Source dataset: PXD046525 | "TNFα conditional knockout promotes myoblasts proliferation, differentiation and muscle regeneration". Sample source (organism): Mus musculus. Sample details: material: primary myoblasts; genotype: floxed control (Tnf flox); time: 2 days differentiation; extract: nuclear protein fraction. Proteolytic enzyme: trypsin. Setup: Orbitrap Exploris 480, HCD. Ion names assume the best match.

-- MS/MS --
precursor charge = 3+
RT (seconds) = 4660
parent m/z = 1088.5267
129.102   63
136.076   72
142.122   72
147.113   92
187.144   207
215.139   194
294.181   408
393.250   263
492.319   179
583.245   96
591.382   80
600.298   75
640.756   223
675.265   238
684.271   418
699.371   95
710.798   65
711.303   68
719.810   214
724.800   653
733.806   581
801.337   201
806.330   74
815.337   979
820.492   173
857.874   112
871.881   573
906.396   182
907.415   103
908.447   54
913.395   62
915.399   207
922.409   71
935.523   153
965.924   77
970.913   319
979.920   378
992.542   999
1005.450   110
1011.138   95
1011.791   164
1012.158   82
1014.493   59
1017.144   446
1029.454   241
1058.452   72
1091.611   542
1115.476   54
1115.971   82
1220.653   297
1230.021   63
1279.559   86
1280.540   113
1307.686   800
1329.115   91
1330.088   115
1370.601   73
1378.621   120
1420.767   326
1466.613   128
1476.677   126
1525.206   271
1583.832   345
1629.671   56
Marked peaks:
992.542,y9+
1307.686,y12+
1091.611,y10+
1017.144,y27+++
294.181,y2+
1583.832,y14+
1420.767,y13+
1220.653,y11+
1525.206,y27++
393.250,y3+
187.144,a2+
215.139,b2+
492.319,y4+
820.492,y7+
935.523,y8+
1378.621,y24++
147.113,y1+
591.382,y5+
136.076,imm. Y
922.409,b16++
129.102,y1-H2O+
913.395,b16-H2O++
1014.493,y18-NH3++
Candidate: LTPPVQEEMGHC(cam)DSVYLSEVGDTQVVVFK [high, 99%]
Measured neutral mass: 3262.558 Da
Residues whose order the peaks leave open: L1-T2, P3-V5, Q6-V15, T23-Q24